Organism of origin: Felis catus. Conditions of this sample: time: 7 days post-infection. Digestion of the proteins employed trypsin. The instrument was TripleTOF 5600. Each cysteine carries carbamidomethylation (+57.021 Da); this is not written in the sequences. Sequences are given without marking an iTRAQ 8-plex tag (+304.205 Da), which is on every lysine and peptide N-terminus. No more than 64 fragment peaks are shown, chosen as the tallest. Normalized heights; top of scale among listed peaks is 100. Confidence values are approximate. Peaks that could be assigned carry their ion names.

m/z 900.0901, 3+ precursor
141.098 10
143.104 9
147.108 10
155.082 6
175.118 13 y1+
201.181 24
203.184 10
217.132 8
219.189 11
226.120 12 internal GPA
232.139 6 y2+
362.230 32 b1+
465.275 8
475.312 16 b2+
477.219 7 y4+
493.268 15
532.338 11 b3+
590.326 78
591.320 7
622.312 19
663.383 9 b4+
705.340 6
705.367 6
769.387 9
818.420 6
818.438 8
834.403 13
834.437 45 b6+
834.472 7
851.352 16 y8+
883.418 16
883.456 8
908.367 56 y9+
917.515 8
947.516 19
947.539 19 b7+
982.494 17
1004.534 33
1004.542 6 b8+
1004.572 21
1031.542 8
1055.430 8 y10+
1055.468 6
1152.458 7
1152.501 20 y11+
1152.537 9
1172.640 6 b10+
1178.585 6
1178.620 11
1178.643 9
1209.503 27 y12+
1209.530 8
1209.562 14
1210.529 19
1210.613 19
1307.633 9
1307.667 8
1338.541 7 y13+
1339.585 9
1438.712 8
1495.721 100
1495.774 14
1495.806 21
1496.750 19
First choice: GIGMGNIGPAGMEGPFGGGMENMGR [99%]
Formula: C105[13C]7H180N33[15N]O35S4
Precursor mass error: +1.7 ppm
Share of listed intensity explained: 31%
Bond coverage: 17 of 24
Protein's organism: Felis catus
Order taken from the database: G5-N6, P9-A10, G11-M12, G18-E21, N22-M23